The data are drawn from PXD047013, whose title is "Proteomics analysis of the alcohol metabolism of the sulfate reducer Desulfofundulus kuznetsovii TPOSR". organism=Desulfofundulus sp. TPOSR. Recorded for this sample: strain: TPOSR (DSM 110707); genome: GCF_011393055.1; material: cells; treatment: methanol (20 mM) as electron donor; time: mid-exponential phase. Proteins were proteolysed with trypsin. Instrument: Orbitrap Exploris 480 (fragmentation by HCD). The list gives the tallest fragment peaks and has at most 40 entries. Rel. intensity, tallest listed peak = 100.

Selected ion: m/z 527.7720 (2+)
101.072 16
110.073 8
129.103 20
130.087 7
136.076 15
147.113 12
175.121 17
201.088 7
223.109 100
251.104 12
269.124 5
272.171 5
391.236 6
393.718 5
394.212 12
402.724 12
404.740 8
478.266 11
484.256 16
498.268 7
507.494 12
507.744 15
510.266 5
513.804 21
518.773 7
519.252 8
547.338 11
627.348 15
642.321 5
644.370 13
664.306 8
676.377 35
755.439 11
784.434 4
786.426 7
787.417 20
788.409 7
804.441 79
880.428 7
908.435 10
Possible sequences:
  SYQERPFK - very high
Formula: C48H71N13O14; Theoretical neutral mass: 1053.5243 Da; Error: +4.8 ppm; Matched intensity: 67%; Bond coverage: 6 of 7; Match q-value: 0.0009; From protein: UvrABC system protein B (uvrB, A0A1M6C369); Protein positions: 2-9; Observed mass: 1053.529 Da; Stretches of unproven order: P6-F7
Labelled peaks: a2 (223.109), y6 (804.441), y5 (676.377), y6-NH3 (787.417), y1-H2O (129.103), Imm-Q (101.072), y7^2 (484.256), Imm-Y (136.076), y6-NH3^2 (394.212), y1 (147.113), y6^2 (402.724), b2 (251.104), y4 (547.338), b7 (908.435), b5 (664.306), y6-H2O (786.426), y1-NH3 (130.087), y3 (391.236), y6-H2O^2 (393.718)